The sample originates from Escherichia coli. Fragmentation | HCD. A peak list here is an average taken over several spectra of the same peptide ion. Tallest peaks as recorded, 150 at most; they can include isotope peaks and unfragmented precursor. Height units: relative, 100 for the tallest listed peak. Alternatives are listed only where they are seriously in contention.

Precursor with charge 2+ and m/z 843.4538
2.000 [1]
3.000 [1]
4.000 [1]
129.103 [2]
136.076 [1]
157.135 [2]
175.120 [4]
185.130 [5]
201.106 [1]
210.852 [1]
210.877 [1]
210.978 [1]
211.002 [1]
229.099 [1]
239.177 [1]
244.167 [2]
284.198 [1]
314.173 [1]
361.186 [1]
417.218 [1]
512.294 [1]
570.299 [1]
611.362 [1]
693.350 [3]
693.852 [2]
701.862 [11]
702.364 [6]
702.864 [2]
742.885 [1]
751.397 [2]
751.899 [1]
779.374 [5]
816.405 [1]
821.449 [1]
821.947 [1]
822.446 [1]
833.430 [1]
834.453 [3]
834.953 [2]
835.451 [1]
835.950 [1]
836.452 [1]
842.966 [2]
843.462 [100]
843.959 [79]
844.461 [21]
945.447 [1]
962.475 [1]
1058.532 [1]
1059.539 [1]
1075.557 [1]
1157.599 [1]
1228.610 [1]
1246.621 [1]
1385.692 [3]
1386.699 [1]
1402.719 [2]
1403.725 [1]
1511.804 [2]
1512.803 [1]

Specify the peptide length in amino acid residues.
A total of 15 residues.

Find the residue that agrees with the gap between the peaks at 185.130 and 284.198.
The step is 99.068; valine (V) has residue mass 99.068 and matches it.

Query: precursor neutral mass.
Neutral mass: 1684.893 Da; formula: (m/z − 1.00728) × 2.

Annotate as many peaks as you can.
mz,ion
175.12,y1 +R
361.19,y3 +GE
833.43,y7
417.22,y7^2
962.48,y8 +E
1075.56,y9 +I
1402.72,y12 +PMV
701.86,y12^2
751.40,y13^2 +V
185.13,b2 +AL
284.20,b3 +V
512.29,b5 +PM
611.36,b6 +V
1511.80,b14
816.41,y7-NH3
945.45,y8-NH3
1058.53,y9-NH3
1157.60,y10-NH3
1385.69,y12-NH3
693.35,y12-NH3^2
742.89,y13-NH3^2
157.14,a2
834.45,p-H2O^2
843.46,p^2
201.11,int PM-CO
229.10,int PM
570.30,int PMVIE
693.85,y12-NH3^2 M+1
702.36,y12^2 M+1
702.86,y12^2 M+2
751.90,y13^2 M+1
834.95,p-H2O^2 M+1
835.45,p-H2O^2 M+2
835.95,p-H2O^2 M+3
843.96,p^2 M+1
844.46,p^2 M+2
1059.54,y9-NH3 M+1
1386.70,y12-NH3 M+1
1403.73,y12 M+1
1512.80,b14 M+1

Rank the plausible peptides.
- ALVPMVIEQTSRGER - 99%

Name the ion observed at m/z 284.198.
The peak at m/z 284.198 comes from b3, that is, the first 3 residues (ALV), charge 1+.